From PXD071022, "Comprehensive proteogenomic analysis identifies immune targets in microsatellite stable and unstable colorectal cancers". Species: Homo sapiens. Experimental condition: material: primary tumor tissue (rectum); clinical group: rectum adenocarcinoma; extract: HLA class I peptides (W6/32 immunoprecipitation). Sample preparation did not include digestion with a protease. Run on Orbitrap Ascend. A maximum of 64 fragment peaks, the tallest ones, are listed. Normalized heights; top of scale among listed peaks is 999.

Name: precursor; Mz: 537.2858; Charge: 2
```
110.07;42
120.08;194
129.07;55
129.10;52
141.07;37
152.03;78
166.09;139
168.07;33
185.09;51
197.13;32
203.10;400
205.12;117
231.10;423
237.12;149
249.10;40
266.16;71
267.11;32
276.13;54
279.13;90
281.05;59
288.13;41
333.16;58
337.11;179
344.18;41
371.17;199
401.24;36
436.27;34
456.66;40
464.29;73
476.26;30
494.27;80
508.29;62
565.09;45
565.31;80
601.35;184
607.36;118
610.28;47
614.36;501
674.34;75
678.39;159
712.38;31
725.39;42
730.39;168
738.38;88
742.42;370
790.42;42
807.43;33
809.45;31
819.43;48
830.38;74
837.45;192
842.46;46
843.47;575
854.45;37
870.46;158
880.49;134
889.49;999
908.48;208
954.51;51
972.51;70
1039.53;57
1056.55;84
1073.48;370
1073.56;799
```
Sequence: TEIEHKVAF
Probability: 0.99
Other candidates: none close
Mods: none | Error: +1.6 ppm | Share of listed intensity explained: 48% | Cleavages seen: 8 of 8 | Protein match: Nesprin-2 (SYNE2, Q8WXH0) | Position in protein: 4284-4292 | Species: Homo sapiens | Neutral mass: 1072.557 Da
Peak labels:
- 110.07: imm. H
- 120.08: imm. F
- 166.09: y1
- 203.10: a2
- 231.10: b2
- 237.12: y2
- 344.18: b3
- 436.27: internal HKVA
- 464.29: y4
- 494.27: internal EHKV
- 508.29: internal IEHK
- 601.35: y5
- 610.28: b5
- 712.38: y6-H2O
- 730.39: y6
- 738.38: b6
- 809.45: a7
- 819.43: b7-H2O
- 837.45: b7
- 843.47: y7
- 880.49: a8
- 908.48: b8
- 954.51: y8-H2O
- 972.51: y8
- 1073.56: prec
Further peaks fit a co-eluting peptide: GQFQGRPVSV (2+, m/z 537.79): y2 205.12, b3 333.16, y4 401.24, y6 614.36, b6 674.34, y7 742.42, b8 870.46, y8 889.49